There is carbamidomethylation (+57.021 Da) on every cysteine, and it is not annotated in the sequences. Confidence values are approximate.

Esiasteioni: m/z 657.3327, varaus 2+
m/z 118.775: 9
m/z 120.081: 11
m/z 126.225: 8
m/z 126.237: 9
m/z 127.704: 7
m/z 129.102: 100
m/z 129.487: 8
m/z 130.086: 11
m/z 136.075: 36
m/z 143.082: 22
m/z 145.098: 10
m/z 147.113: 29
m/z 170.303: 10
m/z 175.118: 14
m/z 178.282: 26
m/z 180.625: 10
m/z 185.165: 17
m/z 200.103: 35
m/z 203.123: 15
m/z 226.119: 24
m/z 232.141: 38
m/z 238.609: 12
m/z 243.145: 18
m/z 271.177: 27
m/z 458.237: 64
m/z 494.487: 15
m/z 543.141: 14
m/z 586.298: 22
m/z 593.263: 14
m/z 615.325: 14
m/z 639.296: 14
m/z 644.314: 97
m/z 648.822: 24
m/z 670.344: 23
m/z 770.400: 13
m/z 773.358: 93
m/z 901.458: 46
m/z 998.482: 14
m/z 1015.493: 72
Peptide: AAGVNKEWPEGR (confidence 0.99)
Elemental formula: C57H88N18O18; Calculated mass: 1312.6524 Da; Precursor mass error: -1.2 ppm; Bond coverage: 9 of 11; Cleavage: one end was not made by the enzyme; Residues the ladder does not order: P9-E10
Peaks accounted for: {"143.082": "b2", "175.118": "y1", "200.103": "b3", "232.141": "y2", "243.145": "internal-NK", "458.237": "y4", "586.298": "y10^2+", "644.314": "y5", "648.822": "precursor-NH3^2+", "670.344": "b7", "773.358": "y6", "901.458": "y7", "998.482": "y8-NH3", "1015.493": "y8"}

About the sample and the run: Conditions of this sample: organism: Meandrina meandrites; material: coral nubbin (tissue with skeleton). The sample was digested using trypsin. MS instrument: Orbitrap Fusion Lumos.